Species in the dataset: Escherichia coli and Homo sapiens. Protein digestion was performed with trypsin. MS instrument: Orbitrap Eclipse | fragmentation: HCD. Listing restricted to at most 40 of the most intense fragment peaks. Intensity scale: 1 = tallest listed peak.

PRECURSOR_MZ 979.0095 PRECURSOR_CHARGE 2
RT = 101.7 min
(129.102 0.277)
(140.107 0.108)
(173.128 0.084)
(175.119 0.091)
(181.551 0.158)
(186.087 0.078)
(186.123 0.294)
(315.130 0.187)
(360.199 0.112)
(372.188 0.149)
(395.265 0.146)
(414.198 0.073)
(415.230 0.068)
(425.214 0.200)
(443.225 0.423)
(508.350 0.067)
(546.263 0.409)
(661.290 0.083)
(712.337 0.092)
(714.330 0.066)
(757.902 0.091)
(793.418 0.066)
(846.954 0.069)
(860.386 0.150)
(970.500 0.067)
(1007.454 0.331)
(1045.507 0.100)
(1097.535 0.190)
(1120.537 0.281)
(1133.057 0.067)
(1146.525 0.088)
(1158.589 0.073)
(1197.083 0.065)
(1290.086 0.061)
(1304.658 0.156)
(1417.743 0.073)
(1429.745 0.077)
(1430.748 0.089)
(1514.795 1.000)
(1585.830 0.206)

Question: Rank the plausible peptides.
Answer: DAGKAPLK(prop)IFAQDGEGQR
Confidence in the match: highly likely

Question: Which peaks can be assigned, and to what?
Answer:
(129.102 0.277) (?)
(140.107 0.108) (?)
(173.128 0.084) (?)
(175.119 0.091) (y(1))
(181.551 0.158) (?)
(186.087 0.078) (GQ internal)
(186.123 0.294) (GK internal)
(315.130 0.187) (AQD internal)
(360.199 0.112) (y(3))
(372.188 0.149) (b(4))
(395.265 0.146) (PLK(prop) internal)
(414.198 0.073) (?)
(415.230 0.068) (a(5))
(425.214 0.200) (b(5)-H2O)
(443.225 0.423) (b(5))
(508.350 0.067) (PLK(prop)I internal)
(546.263 0.409) (y(5))
(661.290 0.083) (y(6))
(712.337 0.092) (?)
(714.330 0.066) (?)
(757.902 0.091) (y(13)²⁺)
(793.418 0.066) (y(14)²⁺)
(846.954 0.069) (?)
(860.386 0.150) (y(8))
(970.500 0.067) (parent-NH3²⁺)
(1007.454 0.331) (y(9))
(1045.507 0.100) (?)
(1097.535 0.190) (?)
(1120.537 0.281) (y(10))
(1133.057 0.067) (?)
(1146.525 0.088) (?)
(1158.589 0.073) (?)
(1197.083 0.065) (?)
(1290.086 0.061) (?)
(1304.658 0.156) (y(11))
(1417.743 0.073) (y(12))
(1429.745 0.077) (?)
(1430.748 0.089) (?)
(1514.795 1.000) (y(13))
(1585.830 0.206) (y(14))